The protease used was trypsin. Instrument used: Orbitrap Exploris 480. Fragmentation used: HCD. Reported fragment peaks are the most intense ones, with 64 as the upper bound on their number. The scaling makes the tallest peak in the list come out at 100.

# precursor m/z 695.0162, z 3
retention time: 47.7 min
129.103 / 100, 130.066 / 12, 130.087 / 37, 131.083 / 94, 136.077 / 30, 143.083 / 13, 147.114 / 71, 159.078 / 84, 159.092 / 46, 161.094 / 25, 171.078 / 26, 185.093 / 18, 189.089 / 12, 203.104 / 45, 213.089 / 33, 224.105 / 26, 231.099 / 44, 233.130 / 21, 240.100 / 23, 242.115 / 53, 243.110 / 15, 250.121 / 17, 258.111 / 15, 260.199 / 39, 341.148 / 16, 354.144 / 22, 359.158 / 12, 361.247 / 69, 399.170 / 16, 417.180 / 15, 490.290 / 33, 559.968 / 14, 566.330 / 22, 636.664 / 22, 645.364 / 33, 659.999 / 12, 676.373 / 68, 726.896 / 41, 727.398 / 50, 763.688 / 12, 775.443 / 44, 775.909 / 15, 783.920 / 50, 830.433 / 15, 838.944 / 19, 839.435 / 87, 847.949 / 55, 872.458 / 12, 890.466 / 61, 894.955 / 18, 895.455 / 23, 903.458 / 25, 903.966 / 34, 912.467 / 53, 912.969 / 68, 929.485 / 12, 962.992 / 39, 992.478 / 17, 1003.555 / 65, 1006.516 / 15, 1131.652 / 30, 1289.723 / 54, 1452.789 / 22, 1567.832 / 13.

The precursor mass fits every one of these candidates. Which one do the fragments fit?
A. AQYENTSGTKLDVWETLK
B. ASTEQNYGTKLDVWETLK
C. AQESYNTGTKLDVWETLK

Candidate B.

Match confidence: firm, 99%
Ion assignments:
- 129.103: y1-18
- 130.087: y1-17
- 131.083: a2
- 136.077: Y immonium
- 147.114: y1
- 159.078: b2
- 159.092: W immonium
- 161.094: int ST-28
- 171.078: int ST-18
- 189.089: int ST
- 203.104: int TE-28
- 213.089: int TE-18
- 231.099: int TE
- 240.100: int EQ-18
- 242.115: b3-18
- 243.110: int QN
- 258.111: int EQ
- 260.199: y2
- 341.148: int TEQ-18
- 359.158: int TEQ
- 361.247: y3
- 399.170: int WET-18
- 417.180: int WET
- 490.290: y4
- 566.330: y9^2
- 645.364: y11^2
- 676.373: y5
- 726.896: y12^2
- 727.398: y12^2 M+1
- 775.443: y6
- 783.920: y13^2
- 838.944: y14-18^2
- 839.435: y14-17^2
- 847.949: y14^2
- 872.458: y7-18
- 890.466: y7
- 903.458: y15-18^2
- 903.966: y15-18^2 M+1
- 912.467: y15^2
- 912.969: y15^2 M+1
- 962.992: y16^2
- 1003.555: y8
- 1006.516: y17^2
- 1131.652: y9
- 1289.723: y11
- 1452.789: y12